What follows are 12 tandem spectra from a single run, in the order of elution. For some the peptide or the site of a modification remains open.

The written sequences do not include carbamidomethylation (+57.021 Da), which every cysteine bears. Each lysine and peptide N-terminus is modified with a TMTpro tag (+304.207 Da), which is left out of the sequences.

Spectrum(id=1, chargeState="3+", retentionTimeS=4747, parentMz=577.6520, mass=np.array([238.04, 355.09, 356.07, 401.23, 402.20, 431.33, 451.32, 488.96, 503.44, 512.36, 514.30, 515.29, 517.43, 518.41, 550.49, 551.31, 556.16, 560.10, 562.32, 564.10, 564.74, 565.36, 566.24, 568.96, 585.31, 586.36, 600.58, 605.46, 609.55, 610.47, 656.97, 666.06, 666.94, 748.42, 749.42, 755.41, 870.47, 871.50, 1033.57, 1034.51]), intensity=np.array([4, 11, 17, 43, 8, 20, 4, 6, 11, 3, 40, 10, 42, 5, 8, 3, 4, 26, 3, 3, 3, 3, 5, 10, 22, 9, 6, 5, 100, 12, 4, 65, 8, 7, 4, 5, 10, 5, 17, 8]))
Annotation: 401.23 [y3] | 514.30 [y4] | 585.31 [y5] | 755.41 [y7] | 870.47 [y8] | 562.32 [b2] | 748.42 [b3] | 431.33 [b4^2] | 1033.57 [b6] | 517.43 [b6^2] | 609.55 [b8^2] | 666.06 [b9^2] | 564.74 [b7-H2O^2] | 656.97 [b9-H2O^2] | 402.20 [y3 M+1] | 515.29 [y4 M+1] | 586.36 [y5 M+1] | 749.42 [b3 M+1] | 871.50 [y8 M+1] | 1034.51 [b6 M+1]
Call: EQWLN(deam)GLALPER
ID confidence: 0.99
Monoisotopic mass: 1729.9324 Da | Explained intensity: 73% | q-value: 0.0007 | Source protein: Spectrin beta chain, non-erythrocytic 2 (SPTBN2, O15020)

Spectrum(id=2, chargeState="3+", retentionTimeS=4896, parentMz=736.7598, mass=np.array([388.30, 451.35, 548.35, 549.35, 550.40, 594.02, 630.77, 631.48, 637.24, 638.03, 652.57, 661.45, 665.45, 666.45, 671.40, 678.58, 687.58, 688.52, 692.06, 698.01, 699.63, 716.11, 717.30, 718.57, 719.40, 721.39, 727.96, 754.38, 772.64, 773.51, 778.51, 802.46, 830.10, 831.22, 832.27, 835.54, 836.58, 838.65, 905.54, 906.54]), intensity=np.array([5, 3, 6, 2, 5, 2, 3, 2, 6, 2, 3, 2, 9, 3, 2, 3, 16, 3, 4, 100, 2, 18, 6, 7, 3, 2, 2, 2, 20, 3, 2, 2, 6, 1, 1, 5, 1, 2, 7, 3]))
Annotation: 550.40 [y2] | 665.45 [y3] | 778.51 [y4] | 835.54 [y5] | 652.57 [y9^2] | 905.54 [b6] | 687.58 [b10^2] | 716.11 [b11^2] | 772.64 [b12^2] | 830.10 [b13^2] | 698.01 [b14^3] | 666.45 [y3 M+1] | 836.58 [y5 M+1] | 906.54 [b6 M+1]
Call: ELGISTPEELGLDKV
ID confidence: 0.90
Monoisotopic mass: 2207.2546 Da | Explained intensity: 72% | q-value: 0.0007 | Source protein: Cytochrome c oxidase subunit 5A, mitochondrial (COX5A, P20674) | Specificity: one end was not made by the enzyme

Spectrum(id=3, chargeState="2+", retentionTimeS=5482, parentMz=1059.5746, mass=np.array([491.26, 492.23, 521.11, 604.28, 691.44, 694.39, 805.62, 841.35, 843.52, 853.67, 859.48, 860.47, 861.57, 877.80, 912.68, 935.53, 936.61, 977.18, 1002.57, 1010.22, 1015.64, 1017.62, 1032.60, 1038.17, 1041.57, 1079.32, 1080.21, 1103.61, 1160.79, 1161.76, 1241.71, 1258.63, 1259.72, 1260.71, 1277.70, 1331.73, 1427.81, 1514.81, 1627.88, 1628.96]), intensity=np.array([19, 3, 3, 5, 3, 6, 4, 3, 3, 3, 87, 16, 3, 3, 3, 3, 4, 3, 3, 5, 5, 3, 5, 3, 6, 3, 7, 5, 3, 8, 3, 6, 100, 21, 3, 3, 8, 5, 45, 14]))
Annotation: 491.26 [y4] | 604.28 [y5] | 691.44 [y6] | 859.48 [y8] | 1015.64 [y10] | 1331.73 [y13] | 1002.57 [b8] | 1103.61 [b9] | 1259.72 [b11] | 1427.81 [b13] | 1514.81 [b14] | 1627.88 [b15] | 1241.71 [b11-H2O] | 860.47 [y8 M+1] | 1260.71 [b11 M+1] | 1628.96 [b15 M+1]
Call: ASGPGLNTTGVPASLPVEF
ID confidence: 0.90
Monoisotopic mass: 2117.1329 Da | Explained intensity: 78% | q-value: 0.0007 | Source protein: Filamin-A (FLNA, P21333) | Specificity: one end was not made by the enzyme

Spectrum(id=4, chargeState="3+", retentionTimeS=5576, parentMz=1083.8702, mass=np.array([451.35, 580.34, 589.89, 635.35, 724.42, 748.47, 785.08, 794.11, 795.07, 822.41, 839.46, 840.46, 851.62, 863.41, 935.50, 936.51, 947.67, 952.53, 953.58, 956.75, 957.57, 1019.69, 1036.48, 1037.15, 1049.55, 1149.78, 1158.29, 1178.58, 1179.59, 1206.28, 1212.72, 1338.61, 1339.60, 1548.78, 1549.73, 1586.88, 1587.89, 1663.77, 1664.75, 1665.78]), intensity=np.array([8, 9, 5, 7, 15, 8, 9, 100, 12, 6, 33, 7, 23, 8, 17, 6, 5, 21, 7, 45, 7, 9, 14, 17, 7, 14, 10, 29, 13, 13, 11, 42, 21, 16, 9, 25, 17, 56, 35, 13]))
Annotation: 451.35 [y1] | 580.34 [y2] | 724.42 [y4] | 839.46 [y5] | 952.53 [y6] | 1212.72 [y8] | 1586.88 [y12] | 794.11 [y12^2] | 851.62 [y13^2] | 956.75 [y15^2] | 1036.48 [y16^2] | 1158.29 [y18^2] | 935.50 [b5] | 1049.55 [b6] | 1178.58 [b7] | 589.89 [b7^2] | 1338.61 [b8] | 1548.78 [b10] | 1663.77 [b11] | 1019.69 [b15^2] | 1149.78 [b17^2] | 1206.28 [b18^2] | 785.08 [y12-H2O^2] | 947.67 [y15-H2O^2] | 840.46 [y5 M+1] | 936.51 [b5 M+1] | 953.58 [y6 M+1] | 1179.59 [b7 M+1] | 1339.60 [b8 M+1] | 1549.73 [b10 M+1] | 1587.89 [y12 M+1] | 1664.75 [b11 M+1]
Call: DLCELNECPLDPGGYFIIN(deam)GSEK
ID confidence: 0.99
Monoisotopic mass: 3248.5867 Da | Explained intensity: 89% | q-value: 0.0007 | Source protein: DNA-directed RNA polymerase II subunit RPB2 (POLR2B, P30876)

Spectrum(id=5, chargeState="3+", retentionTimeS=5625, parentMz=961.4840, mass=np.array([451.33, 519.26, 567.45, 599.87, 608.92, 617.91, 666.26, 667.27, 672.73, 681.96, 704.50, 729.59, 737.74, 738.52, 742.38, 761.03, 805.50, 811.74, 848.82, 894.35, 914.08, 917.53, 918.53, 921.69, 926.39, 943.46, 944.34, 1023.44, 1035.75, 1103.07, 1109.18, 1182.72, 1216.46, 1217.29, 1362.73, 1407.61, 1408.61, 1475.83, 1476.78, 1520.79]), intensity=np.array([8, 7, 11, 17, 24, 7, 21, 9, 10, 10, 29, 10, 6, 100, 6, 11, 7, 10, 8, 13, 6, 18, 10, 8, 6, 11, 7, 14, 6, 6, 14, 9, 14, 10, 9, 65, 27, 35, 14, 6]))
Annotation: 666.26 [y5] | 894.35 [y7] | 1023.44 [y8] | 1407.61 [y12] | 704.50 [y12^2] | 1520.79 [y13] | 761.03 [y13^2] | 926.39 [y16^2] | 805.50 [b5] | 567.45 [b8^2] | 617.91 [b9^2] | 1362.73 [b10] | 681.96 [b10^2] | 1475.83 [b11] | 738.52 [b11^2] | 1109.18 [b18^2] | 729.59 [b11-H2O^2] | 921.69 [b15-H2O^2] | 1182.72 [y21^2 or b19^2] | 667.27 [y5 M+1] | 1408.61 [y12 M+1] | 1476.78 [b11 M+1]
Call: N(deam)VNTALNTTQIPSSIEDIFNDDR
ID confidence: 0.45
Other contenders: NVN(deam)TALNTTQIPSSIEDIFNDDR, 0.30; NVNTALN(deam)TTQIPSSIEDIFNDDR, 0.05
Source protein: NEDD8-activating enzyme E1 regulatory subunit (NAE1, Q13564)

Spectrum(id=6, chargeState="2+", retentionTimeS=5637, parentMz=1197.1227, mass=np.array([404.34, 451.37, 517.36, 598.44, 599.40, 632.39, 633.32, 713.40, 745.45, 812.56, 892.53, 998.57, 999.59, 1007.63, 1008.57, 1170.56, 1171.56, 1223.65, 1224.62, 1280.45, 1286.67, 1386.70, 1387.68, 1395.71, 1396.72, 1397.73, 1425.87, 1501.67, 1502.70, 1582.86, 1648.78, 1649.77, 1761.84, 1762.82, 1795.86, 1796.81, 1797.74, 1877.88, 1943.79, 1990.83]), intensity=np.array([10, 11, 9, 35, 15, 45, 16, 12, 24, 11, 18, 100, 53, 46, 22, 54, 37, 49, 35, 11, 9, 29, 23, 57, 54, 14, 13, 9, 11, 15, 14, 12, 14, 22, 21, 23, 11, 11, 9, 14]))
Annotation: 451.37 [y1] | 598.44 [y2] | 713.40 [y3] | 812.56 [y4] | 998.57 [y6] | 1170.56 [y8] | 1386.70 [y10] | 1501.67 [y11] | 1648.78 [y12] | 1761.84 [y13] | 404.34 [b1] | 517.36 [b2] | 632.39 [b3] | 745.45 [b4] | 892.53 [b5] | 1007.63 [b6] | 1223.65 [b8] | 1395.71 [b10] | 1795.86 [b14] | 599.40 [y2 M+1] | 633.32 [b3 M+1] | 999.59 [y6 M+1] | 1008.57 [b6 M+1] | 1171.56 [y8 M+1] | 1224.62 [b8 M+1] | 1387.68 [y10 M+1] | 1396.72 [b10 M+1] | 1649.77 [y12 M+1] | 1796.81 [b14 M+1]
Call: VIDIFDTDGN(deam)GEVDFK
ID confidence: 0.99
Monoisotopic mass: 2392.2295 Da | Explained intensity: 86% | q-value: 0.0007 | Source protein: Calcineurin subunit B type 1 (PPP3R1, P63098)

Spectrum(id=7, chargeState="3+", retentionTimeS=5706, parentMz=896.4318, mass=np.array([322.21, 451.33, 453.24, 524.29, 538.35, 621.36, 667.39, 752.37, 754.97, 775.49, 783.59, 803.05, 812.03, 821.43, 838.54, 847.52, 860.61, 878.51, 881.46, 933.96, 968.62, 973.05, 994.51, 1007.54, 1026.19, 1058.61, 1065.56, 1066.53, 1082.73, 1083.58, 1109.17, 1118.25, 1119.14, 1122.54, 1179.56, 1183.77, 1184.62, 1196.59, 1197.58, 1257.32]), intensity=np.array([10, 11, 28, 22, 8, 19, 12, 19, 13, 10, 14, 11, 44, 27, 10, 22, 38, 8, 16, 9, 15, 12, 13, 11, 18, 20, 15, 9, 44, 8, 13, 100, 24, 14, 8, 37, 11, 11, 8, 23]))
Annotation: 322.21 [y2] | 453.24 [y3] | 524.29 [y4] | 752.37 [y6] | 881.46 [y7] | 994.51 [y8] | 1065.56 [y9] | 1196.59 [y10] | 754.97 [y13^2] | 783.59 [y14^2] | 933.96 [y17^2] | 621.36 [b3] | 821.43 [b5] | 878.51 [b6] | 1007.54 [b7] | 1122.54 [b8] | 1179.56 [b9] | 812.03 [b13^2] | 847.52 [b14^2] | 968.62 [b16^2] | 1026.19 [b17^2] | 1082.73 [b18^2] | 1118.25 [b19^2] | 1183.77 [b20^2] | 1257.32 [b21^2] | 803.05 [b13-H2O^2] | 838.54 [b14-H2O^2] | 1109.17 [b19-H2O^2] | 1066.53 [y9 M+1] | 1197.58 [y10 M+1]
Call: CGVSIGEDGPSQMALEDLAMFR
ID confidence: 0.99
Monoisotopic mass: 2686.2725 Da | Explained intensity: 80% | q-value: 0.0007 | Source protein: Transketolase (TKT, P29401) | Specificity: one end was not made by the enzyme

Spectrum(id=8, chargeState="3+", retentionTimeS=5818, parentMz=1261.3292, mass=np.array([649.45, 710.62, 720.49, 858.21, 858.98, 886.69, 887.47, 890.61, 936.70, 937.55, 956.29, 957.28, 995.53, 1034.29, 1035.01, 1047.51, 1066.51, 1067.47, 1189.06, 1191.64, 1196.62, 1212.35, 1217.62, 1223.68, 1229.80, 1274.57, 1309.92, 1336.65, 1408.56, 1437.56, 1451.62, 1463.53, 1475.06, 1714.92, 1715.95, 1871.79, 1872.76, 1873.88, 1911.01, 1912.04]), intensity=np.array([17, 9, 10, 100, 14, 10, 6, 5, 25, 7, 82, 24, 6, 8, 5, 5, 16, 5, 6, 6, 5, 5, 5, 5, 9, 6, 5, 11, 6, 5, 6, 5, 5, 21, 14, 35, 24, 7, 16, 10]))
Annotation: 649.45 [y3] | 720.49 [y4] | 890.61 [y6] | 1229.80 [y9] | 1714.92 [y14] | 858.21 [y14^2] | 1911.01 [y16] | 956.29 [y16^2] | 1034.29 [y18^2] | 1223.68 [y21^2] | 1451.62 [y25^2] | 1336.65 [b9] | 1871.79 [b14] | 936.70 [b14^2] | 1872.76 [b14 M+1] | 1912.04 [y16 M+1]
Call: EEGPYEVEVTYDGVPVPGSPFPLEAVAPTK
ID confidence: 0.90
Monoisotopic mass: 3780.9635 Da | Explained intensity: 67% | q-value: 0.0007 | Source protein: Filamin-A (FLNA, P21333)

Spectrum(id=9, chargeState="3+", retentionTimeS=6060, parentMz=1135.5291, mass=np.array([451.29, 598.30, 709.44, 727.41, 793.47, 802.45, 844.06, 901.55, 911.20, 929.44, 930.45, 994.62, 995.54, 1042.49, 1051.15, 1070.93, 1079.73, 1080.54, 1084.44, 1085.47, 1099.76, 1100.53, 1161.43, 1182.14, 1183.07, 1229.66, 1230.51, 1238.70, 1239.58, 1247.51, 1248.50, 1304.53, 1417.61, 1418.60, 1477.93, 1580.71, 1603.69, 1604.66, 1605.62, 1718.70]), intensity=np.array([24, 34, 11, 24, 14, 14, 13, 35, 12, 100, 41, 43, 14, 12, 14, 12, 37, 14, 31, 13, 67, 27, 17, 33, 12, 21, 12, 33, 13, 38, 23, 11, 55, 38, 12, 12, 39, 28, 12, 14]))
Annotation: 451.29 [y1] | 598.30 [y2] | 727.41 [y3] | 929.44 [y5] | 1042.49 [y6] | 793.47 [y11^2] | 844.06 [y12^2] | 901.55 [y13^2] | 994.62 [y14^2] | 1051.15 [y15^2] | 1079.73 [y16^2] | 1161.43 [y17^2] | 1084.44 [b6] | 1247.51 [b7] | 1304.53 [b8] | 1417.61 [b9] | 1603.69 [b10] | 802.45 [b10^2] | 1718.70 [b11] | 1182.14 [b17^2] | 1238.70 [b18^2] | 1477.93 [b22^2] | 1229.66 [b18-H2O^2] | 709.44 [y3-H2O or b9^2] | 1070.93 [y16-NH3^2 or y16-H2O^2] | 930.45 [y5 M+1] | 1085.47 [b6 M+1] | 1248.50 [b7 M+1] | 1418.60 [b9 M+1] | 1604.66 [b10 M+1]
Call: WDEDSFYGLWDTNDEQGLN(deam)SEFK
ID confidence: 0.95
Monoisotopic mass: 3403.5654 Da | Explained intensity: 81% | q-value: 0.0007 | Source protein: YLP motif-containing protein 1 (YLPM1, P49750)

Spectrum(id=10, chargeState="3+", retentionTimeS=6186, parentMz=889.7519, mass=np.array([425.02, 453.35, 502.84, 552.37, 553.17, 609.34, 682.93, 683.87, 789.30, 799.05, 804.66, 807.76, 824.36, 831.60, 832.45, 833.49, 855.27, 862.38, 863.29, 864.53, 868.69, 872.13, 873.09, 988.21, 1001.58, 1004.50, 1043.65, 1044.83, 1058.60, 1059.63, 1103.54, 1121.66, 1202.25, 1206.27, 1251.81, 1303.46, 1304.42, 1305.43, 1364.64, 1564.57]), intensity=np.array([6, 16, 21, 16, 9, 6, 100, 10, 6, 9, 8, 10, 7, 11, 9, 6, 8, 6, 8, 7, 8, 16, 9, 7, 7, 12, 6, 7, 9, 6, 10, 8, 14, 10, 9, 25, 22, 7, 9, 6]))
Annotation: 425.02 [y3] | 553.17 [y4] | 1206.27 [y9] | 1303.46 [y10] | 1564.57 [y12] | 453.35 [b6^2] | 1004.50 [b7] | 502.84 [b7^2] | 1103.54 [b8] | 552.37 [b8^2] | 609.34 [b9^2] | 1364.64 [b10] | 682.93 [b10^2] | 1001.58 [b15^2] | 1202.25 [b18^2] | 1251.81 [b19^2] | 1304.42 [y10 M+1]
Call: DTAQQGVVNFPYDDFIQCVM(ox)
ID confidence: 0.90
Monoisotopic mass: 2666.2317 Da | Explained intensity: 62% | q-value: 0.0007 | Source protein: Sorcin (SRI, P30626) | Specificity: one end was not made by the enzyme

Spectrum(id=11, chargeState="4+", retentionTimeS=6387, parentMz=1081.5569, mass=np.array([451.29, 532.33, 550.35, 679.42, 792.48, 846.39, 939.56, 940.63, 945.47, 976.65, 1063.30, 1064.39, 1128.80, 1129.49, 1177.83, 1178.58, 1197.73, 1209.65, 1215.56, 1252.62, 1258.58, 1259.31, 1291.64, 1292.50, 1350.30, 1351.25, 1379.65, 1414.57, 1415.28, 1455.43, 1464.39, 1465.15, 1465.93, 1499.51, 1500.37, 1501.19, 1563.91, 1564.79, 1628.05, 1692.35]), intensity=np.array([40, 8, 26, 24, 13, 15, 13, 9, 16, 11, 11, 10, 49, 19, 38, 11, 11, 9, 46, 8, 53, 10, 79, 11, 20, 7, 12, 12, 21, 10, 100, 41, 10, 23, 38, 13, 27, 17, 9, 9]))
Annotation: 451.29 [y1] | 550.35 [y2] | 679.42 [y3] | 792.48 [y4] | 939.56 [y5] | 1379.65 [b10] | 1350.30 [b23^2] | 1414.57 [b24^2] | 1464.39 [b25^2] | 1563.91 [b27^2] | 1628.05 [b28^2] | 1692.35 [b29^2] | 532.33 [y2-H2O] | 1291.64 [b9-NH3] | 1455.43 [b25-H2O^2] | 1499.51 [b26^2 or y25-NH3^2] | 940.63 [y5 M+1] | 1292.50 [b9-NH3 M+1]
Call: NFTQGLVEDAPDGSDASQLLHQAEVAQQEFLEVK selected as M+1
ID confidence: 0.85
Monoisotopic mass: 4321.2000 Da | Explained intensity: 49% | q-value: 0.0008 | Source protein: Microtubule-actin cross-linking factor 1, isoforms 1/2/3/4/5 (MACF1, Q9UPN3)

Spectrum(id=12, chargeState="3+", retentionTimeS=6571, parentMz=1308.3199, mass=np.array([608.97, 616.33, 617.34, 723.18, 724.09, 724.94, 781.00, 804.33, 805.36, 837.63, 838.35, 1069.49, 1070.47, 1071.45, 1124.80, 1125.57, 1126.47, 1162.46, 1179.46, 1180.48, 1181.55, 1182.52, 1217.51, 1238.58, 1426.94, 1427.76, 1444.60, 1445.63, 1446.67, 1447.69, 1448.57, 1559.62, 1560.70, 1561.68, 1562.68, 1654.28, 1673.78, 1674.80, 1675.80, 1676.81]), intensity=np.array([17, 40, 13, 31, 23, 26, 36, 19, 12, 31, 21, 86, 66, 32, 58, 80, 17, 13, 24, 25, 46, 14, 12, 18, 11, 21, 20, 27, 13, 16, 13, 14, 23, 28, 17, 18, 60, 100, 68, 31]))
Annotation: 1070.47 [y6] | 1217.51 [y7] | 1445.63 [y9] | 1560.70 [y10] | 1124.80 [y16^2] | 1238.58 [y18^2] | 1561.68 [y25^2] | 1654.28 [y27^2] | 616.33 [b3] | 1162.46 [b9] | 1447.69 [b12] | 1673.78 [b14] | 837.63 [b14^2] | 1426.94 [b24^2] | 781.00 [y10^2 or b13^2] | 1181.55 [y17^2 or b20^2] | 617.34 [b3 M+1] | 1071.45 [y6 M+1] | 1446.67 [y9 M+1] | 1448.57 [b12 M+1]
Call: DPVPSGFSAGEVLIPLADEYDPMFPN(deam)DYEK selected as M+1
ID confidence: 0.50
Other contenders: DPVPSGFSAGEVLIPLADEYDPMFPNDYEK selected as M+2, 0.40
Source protein: Splicing factor 45 (RBM17, Q96I25)

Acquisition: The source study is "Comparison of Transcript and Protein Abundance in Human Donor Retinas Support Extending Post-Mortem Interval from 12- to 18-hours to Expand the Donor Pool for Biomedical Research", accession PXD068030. The biological material was derived from Homo sapiens. The study tested whether extending the post-mortem interval from 12 to 18 hours changes transcript and protein abundance in human donor retinas. Paired eyes from 7 donors were used: the right eye retina was preserved at 12 hours and the left eye at 18 hours. Proteins were measured by TMTpro 16-plex quantitative proteomics, with all samples in one multiplex split into high-pH fractions. Retina punches were lysed in SDS/TEAB by bead beating and sonication, then S-Trap trypsin digested and TMTpro 16-plex labelled. The mixture was split into 20 online high-pH fractions, then run on low-pH 140-min RP LC on an Orbitrap Eclipse with SPS-MS3. The sample: material: retina (macular punch inferior to fovea); mixed in multiplex: post-mortem interval 12 h and 18 h, 7 donors; fraction: high pH fraction 24% acetonitrile. Enzyme: trypsin. Instrument = Orbitrap Eclipse; fragmentation = CID. Fragment tolerance: 0.5 m/z.